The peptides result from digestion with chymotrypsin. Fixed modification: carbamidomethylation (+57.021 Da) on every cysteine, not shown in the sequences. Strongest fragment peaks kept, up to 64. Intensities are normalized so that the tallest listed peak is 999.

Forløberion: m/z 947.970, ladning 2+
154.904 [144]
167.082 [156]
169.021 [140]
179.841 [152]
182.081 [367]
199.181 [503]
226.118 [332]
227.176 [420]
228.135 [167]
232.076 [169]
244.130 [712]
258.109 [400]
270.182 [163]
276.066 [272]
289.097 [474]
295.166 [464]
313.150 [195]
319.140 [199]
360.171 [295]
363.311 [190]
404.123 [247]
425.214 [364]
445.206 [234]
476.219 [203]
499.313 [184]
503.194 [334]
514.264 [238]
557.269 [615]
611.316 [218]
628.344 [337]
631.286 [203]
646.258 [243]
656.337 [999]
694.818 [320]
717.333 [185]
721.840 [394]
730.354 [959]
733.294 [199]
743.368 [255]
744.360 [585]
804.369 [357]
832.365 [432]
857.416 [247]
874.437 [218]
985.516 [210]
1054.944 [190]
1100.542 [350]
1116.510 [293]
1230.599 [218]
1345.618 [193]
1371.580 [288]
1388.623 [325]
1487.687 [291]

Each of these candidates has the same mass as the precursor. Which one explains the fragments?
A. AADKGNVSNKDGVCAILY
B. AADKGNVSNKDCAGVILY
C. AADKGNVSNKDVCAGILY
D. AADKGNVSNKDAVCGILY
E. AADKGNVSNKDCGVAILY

B.

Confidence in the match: very high
Matched peaks:
  182.081 y_1+
  228.135 int AGV
  258.109 b_3+
  270.182 int GVI
  289.097 int CAG
  295.166 y_2+
  404.123 int DCAG
  425.214 b_5-H2O+
  445.206 int SNKD
  557.269 b_6+
  628.344 a_7+
  656.337 b_7+
  694.818 b_14++
  743.368 b_8+
  744.360 b_15++
  857.416 b_9+
  985.516 b_10+
  1100.542 b_11+
  1371.580 b_14-NH3+
  1388.623 b_14+
  1487.687 b_15+